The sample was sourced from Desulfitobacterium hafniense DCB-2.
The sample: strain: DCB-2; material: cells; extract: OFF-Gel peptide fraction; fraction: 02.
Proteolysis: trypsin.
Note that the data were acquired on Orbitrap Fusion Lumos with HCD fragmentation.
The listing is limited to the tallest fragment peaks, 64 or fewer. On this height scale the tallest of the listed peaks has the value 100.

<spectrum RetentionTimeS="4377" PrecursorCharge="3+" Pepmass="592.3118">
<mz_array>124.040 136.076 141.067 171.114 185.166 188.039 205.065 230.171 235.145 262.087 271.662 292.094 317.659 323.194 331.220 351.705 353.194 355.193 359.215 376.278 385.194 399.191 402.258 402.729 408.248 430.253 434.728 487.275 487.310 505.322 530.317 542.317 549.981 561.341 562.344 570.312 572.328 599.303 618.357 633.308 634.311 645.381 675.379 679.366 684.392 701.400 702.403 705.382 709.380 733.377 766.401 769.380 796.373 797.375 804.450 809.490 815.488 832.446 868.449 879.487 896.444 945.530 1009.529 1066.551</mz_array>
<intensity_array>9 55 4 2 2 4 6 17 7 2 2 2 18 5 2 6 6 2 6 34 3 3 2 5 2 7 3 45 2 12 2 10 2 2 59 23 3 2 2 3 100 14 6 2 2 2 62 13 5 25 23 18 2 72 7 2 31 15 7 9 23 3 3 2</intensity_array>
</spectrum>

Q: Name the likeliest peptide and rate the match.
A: [+229.1629]-EAGM[+15.9949]YVIGM[+15.9949]GEK[+229.1629] [very high, 99%]

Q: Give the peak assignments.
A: 634.31 is b(4) | 797.38 is b(5) | 702.40 is y(5)-CH4SO | 562.34 is y(3) | 136.08 is imm(Y) | 487.28 is b(3) | 376.28 is y(1) | 815.49 is y(6)-CH4SO | 733.38 is b(5)-CH4SO | 896.44 is b(6) | 570.31 is b(4)-CH4SO | 766.40 is y(5) | 769.38 is a(5) | 230.17 is cleaved tag | 832.45 is b(6)-CH4SO | 645.38 is y(4)-CH4SO | 505.32 is y(2) | 879.49 is y(6) | 868.45 is a(6) | 430.25 is b(2) | 205.07 is int GM[+15.9949] | 359.22 is b(1) | 709.38 is y(4) | 323.19 is y(4)-CH4SO 2+ | 945.53 is b(7)-CH4SO | 1009.53 is b(7) | 355.19 is y(4) 2+ | 402.26 is a(2) | 262.09 is int GM[+15.9949]G | 331.22 is a(1) | 1066.55 is b(8) | 487.31 is y(2)-H2O | 171.11 is int IG